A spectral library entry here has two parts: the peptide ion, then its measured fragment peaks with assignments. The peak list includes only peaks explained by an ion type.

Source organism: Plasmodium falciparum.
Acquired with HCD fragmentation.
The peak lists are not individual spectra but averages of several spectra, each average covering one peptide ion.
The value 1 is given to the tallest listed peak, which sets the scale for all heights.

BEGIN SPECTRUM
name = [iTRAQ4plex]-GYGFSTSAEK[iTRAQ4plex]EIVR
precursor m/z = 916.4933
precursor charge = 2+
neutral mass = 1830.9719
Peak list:
1. Masse 136.076 Int. 0.09 immonium Y
2. Masse 145.109 Int. 0.20 tag ion
3. Masse 174.136 Int. 0.29 a1
4. Masse 175.119 Int. 0.72 y1
5. Masse 202.130 Int. 0.64 b1
6. Masse 274.188 Int. 0.15 y2
7. Masse 337.200 Int. 0.42 a2
8. Masse 365.195 Int. 0.49 b2
9. Masse 387.272 Int. 0.34 y3
10. Masse 422.217 Int. 1.00 b3
11. Masse 516.314 Int. 0.17 y4
12. Masse 541.290 Int. 0.87 a4
13. Masse 569.286 Int. 0.65 b4
14. Masse 628.323 Int. 0.10 a5
15. Masse 632.358 Int. 0.11 y10(2+)
16. Masse 638.307 Int. 0.27 b5-H2O
17. Masse 656.317 Int. 0.31 b5
18. Masse 658.842 Int. 0.08 b10(2+)
19. Masse 705.892 Int. 0.07 y11(2+)
20. Masse 723.362 Int. 0.35 b11(2+)
21. Masse 734.401 Int. 0.16 y12(2+)
22. Masse 739.354 Int. 0.14 b6-H2O
23. Masse 757.365 Int. 0.10 b6
24. Masse 779.905 Int. 0.26 b12(2+)
25. Masse 788.513 Int. 0.47 y5
26. Masse 815.932 Int. 0.11 y13(2+)
27. Masse 826.385 Int. 0.14 b7-H2O
28. Masse 829.439 Int. 0.18 b13(2+)
29. Masse 897.424 Int. 0.08 b8-H2O
30. Masse 907.490 Int. 0.68 precursor-H2O(2+)
31. Masse 907.988 Int. 0.84 precursor-NH3(2+)
32. Masse 988.592 Int. 0.27 y7
33. Masse 1044.479 Int. 0.16 b9
34. Masse 1075.625 Int. 0.48 y8
35. Masse 1176.673 Int. 0.44 y9
36. Masse 1246.682 Int. 0.08 y10-NH3
37. Masse 1263.705 Int. 0.80 y10
38. Masse 1410.772 Int. 0.23 y11
39. Masse 1445.726 Int. 0.10 b11
40. Masse 1467.798 Int. 0.31 y12
END SPECTRUM
Posterior probability: 99%

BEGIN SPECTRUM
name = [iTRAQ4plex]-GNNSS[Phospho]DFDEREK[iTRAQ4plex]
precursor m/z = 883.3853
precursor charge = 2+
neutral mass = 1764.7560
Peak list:
1. Masse 145.107 Int. 0.07 tag ion
2. Masse 174.133 Int. 0.05 a1
3. Masse 202.129 Int. 0.11 b1
4. Masse 288.179 Int. 0.05 a2
5. Masse 291.214 Int. 0.15 y1
6. Masse 316.171 Int. 0.14 b2
7. Masse 402.216 Int. 0.12 a3
8. Masse 420.257 Int. 0.06 y2
9. Masse 430.214 Int. 0.51 b3
10. Masse 489.255 Int. 0.07 a4
11. Masse 499.234 Int. 0.10 b4-H2O
12. Masse 517.246 Int. 0.12 b4
13. Masse 576.355 Int. 0.17 y3
14. Masse 586.270 Int. 0.06 b5-H3PO4
15. Masse 687.387 Int. 0.15 y4-H2O
16. Masse 688.370 Int. 0.06 y4-NH3
17. Masse 701.293 Int. 0.11 b6-H3PO4
18. Masse 705.397 Int. 0.77 y4
19. Masse 834.393 Int. 1.00 precursor-H3PO4(2+)
20. Masse 963.390 Int. 0.07 b8-H3PO4
21. Masse 964.379 Int. 0.04 b8-H3PO4 13C
22. Masse 967.493 Int. 0.32 y6
23. Masse 1065.500 Int. 0.03 y7-NH3
24. Masse 1082.528 Int. 0.05 y7
25. Masse 1151.536 Int. 0.17 y8-H3PO4
26. Masse 1238.574 Int. 0.09 y9-H3PO4
END SPECTRUM
Posterior probability: 98%

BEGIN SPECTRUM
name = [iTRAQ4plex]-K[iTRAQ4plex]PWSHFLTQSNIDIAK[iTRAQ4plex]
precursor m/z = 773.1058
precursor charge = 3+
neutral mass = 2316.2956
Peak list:
1. Masse 101.071 Int. 0.10 immonium Q
2. Masse 110.072 Int. 0.91 immonium H
3. Masse 145.109 Int. 1.00 tag ion
4. Masse 291.216 Int. 0.63 y1
5. Masse 362.253 Int. 0.22 y2
6. Masse 444.256 Int. 0.10 y7-NH3(2+)
7. Masse 453.765 Int. 0.16 b5-H2O(2+)
8. Masse 462.769 Int. 0.35 b5(2+)
9. Masse 475.337 Int. 0.22 y3
10. Masse 536.305 Int. 0.24 b6(2+)
11. Masse 567.315 Int. 0.13 y9(2+)
12. Masse 590.367 Int. 0.15 y4
13. Masse 634.367 Int. 0.12 b8-H2O(2+)
14. Masse 904.527 Int. 0.12 y7
END SPECTRUM
Posterior probability: 99%

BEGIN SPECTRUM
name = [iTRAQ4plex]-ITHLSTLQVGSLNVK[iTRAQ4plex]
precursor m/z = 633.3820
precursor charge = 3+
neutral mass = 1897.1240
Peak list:
1. Masse 145.108 Int. 0.16 tag ion
2. Masse 215.139 Int. 0.07 int(TL)
3. Masse 248.654 Int. 0.11 b3(2+)
4. Masse 258.192 Int. 0.05 b1
5. Masse 291.215 Int. 0.77 y1
6. Masse 305.196 Int. 0.16 b4(2+)
7. Masse 339.707 Int. 0.18 b5-H2O(2+)
8. Masse 348.711 Int. 0.15 b5(2+)
9. Masse 359.240 Int. 0.08 b2
10. Masse 390.231 Int. 0.33 b6-H2O(2+)
11. Masse 390.284 Int. 0.46 y2
12. Masse 399.235 Int. 0.11 b6(2+)
13. Masse 446.772 Int. 0.15 b7-H2O(2+)
14. Masse 455.778 Int. 0.10 b7(2+)
15. Masse 468.305 Int. 0.29 a3
16. Masse 478.289 Int. 0.16 b3-H2O
17. Masse 485.793 Int. 0.09 y8-H2O(2+)
18. Masse 487.299 Int. 0.16 y3-NH3
19. Masse 496.300 Int. 0.69 b3
20. Masse 504.327 Int. 0.67 y3
21. Masse 519.807 Int. 0.56 b8(2+)
22. Masse 569.341 Int. 0.08 b9(2+)
23. Masse 581.390 Int. 0.13 a4
24. Masse 609.385 Int. 0.39 b4
25. Masse 617.411 Int. 0.28 y4
26. Masse 678.406 Int. 0.18 b5-H2O
27. Masse 696.416 Int. 0.12 b5
28. Masse 704.443 Int. 0.26 y5
29. Masse 743.455 Int. 0.07 y6-H2O
30. Masse 744.444 Int. 0.08 y6-NH3
31. Masse 761.463 Int. 1.00 y6
32. Masse 779.455 Int. 0.18 b6-H2O
33. Masse 860.531 Int. 0.37 y7
34. Masse 892.537 Int. 0.13 b7-H2O
35. Masse 971.568 Int. 0.08 y8-NH3
END SPECTRUM
Posterior probability: 99%

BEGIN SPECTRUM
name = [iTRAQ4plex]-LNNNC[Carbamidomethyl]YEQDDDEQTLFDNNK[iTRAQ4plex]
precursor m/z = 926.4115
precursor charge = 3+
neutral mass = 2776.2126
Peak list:
1. Masse 101.071 Int. 0.22 immonium Q
2. Masse 102.055 Int. 0.27 immonium E
3. Masse 136.076 Int. 0.81 immonium Y
4. Masse 145.109 Int. 0.35 tag ion
5. Masse 202.083 Int. 0.19 int(DN-CO)
6. Masse 212.104 Int. 0.25 int(QT-H2O)
7. Masse 215.140 Int. 0.11 int(TL)
8. Masse 216.099 Int. 0.19 int(QD-CO)
9. Masse 217.083 Int. 0.11 int(DE-CO)
10. Masse 227.067 Int. 0.31 int(DE-H2O)
11. Masse 229.094 Int. 0.36 int(NN)
12. Masse 230.078 Int. 0.29 int(DN)
13. Masse 230.114 Int. 0.12 int(QT)
14. Masse 231.062 Int. 0.14 int(DD)
15. Masse 244.094 Int. 0.27 int(QD)
16. Masse 245.078 Int. 0.19 int(DE)
17. Masse 258.194 Int. 0.11 b1
18. Masse 291.216 Int. 1.00 y1
19. Masse 372.237 Int. 0.14 b2
20. Masse 405.259 Int. 0.40 y2
21. Masse 486.281 Int. 0.21 b3
22. Masse 502.276 Int. 0.13 y3-NH3
23. Masse 519.302 Int. 0.57 y3
24. Masse 600.324 Int. 0.31 b4
25. Masse 634.330 Int. 0.51 y4
26. Masse 732.359 Int. 0.12 a5
27. Masse 760.356 Int. 0.40 b5
28. Masse 764.372 Int. 0.14 y5-NH3
29. Masse 781.399 Int. 0.77 y5
30. Masse 894.485 Int. 0.30 y6
31. Masse 923.419 Int. 0.27 b6
32. Masse 995.532 Int. 0.23 y7
33. Masse 1052.462 Int. 0.31 b7
END SPECTRUM
Posterior probability: 99%